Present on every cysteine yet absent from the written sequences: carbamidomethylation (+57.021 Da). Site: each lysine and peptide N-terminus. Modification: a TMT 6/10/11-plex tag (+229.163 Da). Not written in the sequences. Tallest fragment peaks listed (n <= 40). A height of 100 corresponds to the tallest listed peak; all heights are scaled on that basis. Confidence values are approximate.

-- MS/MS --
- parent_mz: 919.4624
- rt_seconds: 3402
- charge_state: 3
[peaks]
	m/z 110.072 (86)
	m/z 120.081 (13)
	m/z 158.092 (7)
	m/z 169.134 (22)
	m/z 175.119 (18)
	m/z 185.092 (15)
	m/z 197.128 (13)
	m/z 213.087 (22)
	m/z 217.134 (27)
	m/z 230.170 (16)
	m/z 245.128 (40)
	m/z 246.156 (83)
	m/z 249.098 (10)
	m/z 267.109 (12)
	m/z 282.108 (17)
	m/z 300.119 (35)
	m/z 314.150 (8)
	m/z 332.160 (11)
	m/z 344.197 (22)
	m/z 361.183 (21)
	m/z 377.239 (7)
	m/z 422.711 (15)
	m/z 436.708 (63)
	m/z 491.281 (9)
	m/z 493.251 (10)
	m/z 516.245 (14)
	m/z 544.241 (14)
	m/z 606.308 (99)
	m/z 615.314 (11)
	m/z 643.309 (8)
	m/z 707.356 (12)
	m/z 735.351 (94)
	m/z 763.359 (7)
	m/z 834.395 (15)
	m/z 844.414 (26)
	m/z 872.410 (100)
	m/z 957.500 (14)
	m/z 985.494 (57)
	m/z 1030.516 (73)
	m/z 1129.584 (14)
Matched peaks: y1+ (175.119) | y2+ (246.156) | y3+ (361.183) | y7+ (763.359) | y8+ (834.395) | y10+ (1030.516) | y11+ (1129.584) | b1+ (377.239) | b2+ (491.281) | b3+ (606.308) | b4+ (735.351) | b5+ (872.410) | b5++ (436.708) | b6+ (985.494) | b6++ (493.251) | y1-NH3+ (158.092) | a4+ (707.356) | a5+ (844.414) | a6+ (957.500) | internal VP-CO (169.134) | internal SP (185.092) | internal VP (197.128) | internal PD (213.087) | internal PF-CO (217.134) | internal PF (245.128) | internal EH-H2O (249.098) | internal EH (267.109) | internal PDS-H2O (282.108) | internal PDS (300.119) | internal SPF-H2O (314.150) | internal SPF (332.160) | internal PFV (344.197) | internal PDSPF (544.241) | internal PDSPFV (643.309) | immonium H (110.072) | immonium F (120.081) | intact tag (230.170)
Proposed peptide: FNDEHIPDSPFVVPVASLSDDAR - 99%
Modified residues: only the fixed ones | Elemental formula: C120[13C]4H187N30[15N]O40 | Calculated monoisotopic mass: 2755.3656 Da | Precursor error: -0.1 ppm | Share of listed intensity explained: 97% | Bond coverage: 13 of 22 | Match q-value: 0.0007 | Protein match: Filamin-C (Flnc, Q8VHX6) | Location: 2388-2410 | Taxon: Mus musculus | Neutral mass: 2755.365 Da

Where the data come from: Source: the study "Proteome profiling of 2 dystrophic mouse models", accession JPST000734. The origin of the sample is Mus musculus. Sample details: strain: C57BL/6 background; material: tibialis anterior muscle; health: mixed: healthy and Duchenne muscular dystrophy models; time: 16 weeks of age; multiplexed genotypes: wild type, mdx, mdx52 (3 mice each); fraction: IEF fraction 16. The sample was digested using trypsin. Tandem mass spectra were obtained on Q Exactive by means of HCD fragmentation.